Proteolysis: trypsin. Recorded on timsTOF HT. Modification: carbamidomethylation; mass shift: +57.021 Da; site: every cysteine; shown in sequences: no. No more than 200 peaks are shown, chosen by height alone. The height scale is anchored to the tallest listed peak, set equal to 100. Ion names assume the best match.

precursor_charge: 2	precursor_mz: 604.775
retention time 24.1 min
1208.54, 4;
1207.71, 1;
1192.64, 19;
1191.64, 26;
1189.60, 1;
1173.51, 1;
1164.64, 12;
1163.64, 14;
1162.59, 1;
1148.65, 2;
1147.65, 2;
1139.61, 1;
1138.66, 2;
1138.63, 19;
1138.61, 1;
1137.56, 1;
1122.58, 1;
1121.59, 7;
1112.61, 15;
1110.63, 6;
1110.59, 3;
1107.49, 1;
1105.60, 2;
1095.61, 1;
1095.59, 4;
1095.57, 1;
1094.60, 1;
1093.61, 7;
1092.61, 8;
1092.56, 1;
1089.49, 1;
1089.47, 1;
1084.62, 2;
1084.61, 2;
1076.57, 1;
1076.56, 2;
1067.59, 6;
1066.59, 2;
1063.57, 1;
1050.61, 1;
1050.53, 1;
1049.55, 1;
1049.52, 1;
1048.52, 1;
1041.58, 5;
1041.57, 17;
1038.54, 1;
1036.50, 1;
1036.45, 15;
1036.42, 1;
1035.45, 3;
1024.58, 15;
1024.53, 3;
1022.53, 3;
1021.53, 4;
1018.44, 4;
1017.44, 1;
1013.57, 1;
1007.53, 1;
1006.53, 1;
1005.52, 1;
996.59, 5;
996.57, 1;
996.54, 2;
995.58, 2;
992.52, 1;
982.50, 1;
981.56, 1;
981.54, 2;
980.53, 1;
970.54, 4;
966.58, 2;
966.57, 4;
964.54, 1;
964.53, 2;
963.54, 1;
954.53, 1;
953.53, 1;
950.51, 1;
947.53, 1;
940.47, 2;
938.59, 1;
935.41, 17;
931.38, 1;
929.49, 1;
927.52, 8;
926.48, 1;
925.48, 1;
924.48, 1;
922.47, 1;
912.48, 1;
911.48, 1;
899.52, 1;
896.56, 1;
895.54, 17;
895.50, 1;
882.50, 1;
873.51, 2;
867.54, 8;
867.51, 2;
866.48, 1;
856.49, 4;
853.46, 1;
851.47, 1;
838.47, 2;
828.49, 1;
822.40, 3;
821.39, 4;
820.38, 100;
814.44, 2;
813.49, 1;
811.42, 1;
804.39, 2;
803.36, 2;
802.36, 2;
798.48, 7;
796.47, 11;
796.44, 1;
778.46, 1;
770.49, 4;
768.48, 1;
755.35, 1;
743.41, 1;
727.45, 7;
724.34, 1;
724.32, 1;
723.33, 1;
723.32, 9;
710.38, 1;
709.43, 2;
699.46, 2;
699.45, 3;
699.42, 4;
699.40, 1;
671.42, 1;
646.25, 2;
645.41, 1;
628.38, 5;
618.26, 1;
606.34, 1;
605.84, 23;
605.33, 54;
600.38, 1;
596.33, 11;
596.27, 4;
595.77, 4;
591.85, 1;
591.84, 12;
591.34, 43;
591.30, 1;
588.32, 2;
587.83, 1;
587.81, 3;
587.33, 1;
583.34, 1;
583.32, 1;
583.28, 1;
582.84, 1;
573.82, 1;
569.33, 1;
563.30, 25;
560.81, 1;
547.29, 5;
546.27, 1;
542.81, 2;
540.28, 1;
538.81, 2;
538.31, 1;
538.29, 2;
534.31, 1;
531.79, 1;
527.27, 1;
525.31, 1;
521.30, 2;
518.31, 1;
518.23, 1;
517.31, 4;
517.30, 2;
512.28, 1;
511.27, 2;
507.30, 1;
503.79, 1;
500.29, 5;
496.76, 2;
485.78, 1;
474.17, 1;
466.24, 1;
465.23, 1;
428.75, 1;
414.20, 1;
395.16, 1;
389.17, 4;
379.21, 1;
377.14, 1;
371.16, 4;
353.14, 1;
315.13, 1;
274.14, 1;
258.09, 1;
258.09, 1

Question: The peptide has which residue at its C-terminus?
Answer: That is arginine (R).

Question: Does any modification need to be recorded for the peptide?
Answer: Nope.

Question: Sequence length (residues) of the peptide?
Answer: Peptide length = 11 residues.

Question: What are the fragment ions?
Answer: b3 274.14; b4-H2O 371.16; y3 379.21; b4 389.17; int(TDPC) 474.17; y5-NH3 546.27; y5 563.30; precursor-H2O^2+ 595.77; precursor-H2O^2+ 13C 596.27; a6 618.26; b6 646.25; y6 723.32; y6 13C 724.32; y7 820.38; y8 935.41; y9-H2O 1018.44; y9 1036.45; y10-H2O 1089.47; y10 1107.49; precursor 1208.54

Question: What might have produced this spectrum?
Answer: TATDPCPSGFR (prob. 99%)

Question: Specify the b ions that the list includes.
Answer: b3, b4 and b6.

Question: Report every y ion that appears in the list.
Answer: y3, y5, y6, y7, y8, y9 and y10.